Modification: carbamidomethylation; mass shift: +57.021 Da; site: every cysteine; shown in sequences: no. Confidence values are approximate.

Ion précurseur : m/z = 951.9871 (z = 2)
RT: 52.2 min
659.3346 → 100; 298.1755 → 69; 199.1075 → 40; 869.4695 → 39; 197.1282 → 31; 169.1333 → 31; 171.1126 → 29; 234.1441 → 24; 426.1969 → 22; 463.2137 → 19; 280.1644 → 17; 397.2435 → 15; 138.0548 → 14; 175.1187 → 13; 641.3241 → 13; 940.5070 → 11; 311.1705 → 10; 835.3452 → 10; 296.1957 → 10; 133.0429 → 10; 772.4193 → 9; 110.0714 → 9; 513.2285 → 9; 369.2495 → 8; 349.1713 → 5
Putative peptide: TPVVGTFCTAPLPVNDSK
How sure: 99%
Molecular formula: C84H135N21O27S
Calculated monoisotopic mass: 1901.9557 Da
Precursor error: +2.1 ppm
Backbone bonds with an ion: 10 of 17
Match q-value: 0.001
Protein match: Phospholipase A1 member A (Pla1a, Q8VI78)
Location: 413-430
Residues whose order the peaks leave open: T1-P2, G5-T9, P13-V14, S17-K18
Explained peaks:
659.33 → y6
298.18 → b3
199.11 → b2
869.47 → y8
197.13 → int. PV
169.13 → int. PV-CO
171.11 → a2
234.14 → y2
426.20 → int. PVND
463.21 → y4
280.16 → b3-H2O
397.24 → b4
641.32 → y6-H2O
940.51 → y9
311.17 → int. PVN
296.20 → int. PVV
133.04 → Imm-C(cam)
772.42 → y7
513.23 → int. PVNDS
369.25 → a4
349.17 → y3

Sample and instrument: The analysed material came from Mus musculus. The study used heparin affinity proteomics to identify heparin-binding proteins in pancreas and plasma of normal mice and mice with caerulein-induced acute pancreatitis. This dataset covers the heparin-bound fraction of plasma from normal mice and mice with acute pancreatitis. Recorded for this sample: strain: CD1; material: plasma; extract: heparin-bound fraction; health: normal pancreas. Protease: trypsin. Data were collected on Q Exactive.